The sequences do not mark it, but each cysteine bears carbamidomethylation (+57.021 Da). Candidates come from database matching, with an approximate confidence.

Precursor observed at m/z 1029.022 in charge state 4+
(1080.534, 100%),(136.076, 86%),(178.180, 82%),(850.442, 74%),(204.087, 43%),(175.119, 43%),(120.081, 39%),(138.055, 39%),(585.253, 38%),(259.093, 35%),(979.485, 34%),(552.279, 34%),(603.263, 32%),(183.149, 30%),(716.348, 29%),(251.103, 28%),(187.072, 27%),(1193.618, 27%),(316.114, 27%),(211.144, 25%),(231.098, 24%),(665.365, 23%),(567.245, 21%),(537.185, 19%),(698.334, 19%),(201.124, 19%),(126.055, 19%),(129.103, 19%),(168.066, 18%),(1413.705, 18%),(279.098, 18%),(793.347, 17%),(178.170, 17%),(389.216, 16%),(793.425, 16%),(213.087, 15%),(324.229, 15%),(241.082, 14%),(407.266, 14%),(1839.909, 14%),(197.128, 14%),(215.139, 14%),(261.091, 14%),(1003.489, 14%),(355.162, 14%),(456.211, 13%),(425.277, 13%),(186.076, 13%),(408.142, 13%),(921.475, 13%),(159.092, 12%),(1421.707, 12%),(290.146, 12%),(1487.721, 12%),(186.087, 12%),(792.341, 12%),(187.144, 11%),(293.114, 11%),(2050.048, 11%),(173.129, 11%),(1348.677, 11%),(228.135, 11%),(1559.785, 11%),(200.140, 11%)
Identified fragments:
* 136.076 = imm Y
* 173.129 = int SI-CO
* 175.119 = y(1)
* 183.149 = int IP-CO
* 186.087 = int GQ
* 187.072 = int EG
* 187.144 = int IT-CO
* 197.128 = int IT-H2O
* 201.124 = int SI
* 211.144 = int IP
* 213.087 = int PD
* 215.139 = int IT
* 231.098 = int TQ[+0.9840]
* 290.146 = y(2)
* 324.229 = int IPI
* 355.162 = b(4)-H2O
* 389.216 = y(3)
* 425.277 = int PILT
* 456.211 = b(5)-H2O
* 552.279 = y(4)
* 585.253 = b(6)-H2O
* 603.263 = b(6)
* 665.365 = y(5)
* 698.334 = b(7)-H2O
* 716.348 = b(7)
* 793.425 = y(6)
* 850.442 = y(7)
* 979.485 = y(8)
* 1080.534 = y(9)
* 1193.618 = y(10)
* 1413.705 = y(12)
* 1421.707 = y(25)++
* 1839.909 = y(16)
* 2050.048 = y(18)
ID: N[+0.9840]GSITQ[+0.9840]IPILTMPNDDITHPIPDLTGYITEGQIYVDR
Match confidence: 0.90
Other possibilities: none in contention
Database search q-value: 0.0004
Observed mass: 4112.059 Da
Residues whose order the peaks leave open: N1-Q6, P8-M12, P13-H19, P20-I21, P22-T25, G26-Y27

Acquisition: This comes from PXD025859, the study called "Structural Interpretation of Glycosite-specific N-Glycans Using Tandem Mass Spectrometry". Experimental condition: organism: Mus musculus; material: brain; treatment: sialidase. The protease used was trypsin. These are HCD spectra acquired on Orbitrap Fusion Lumos.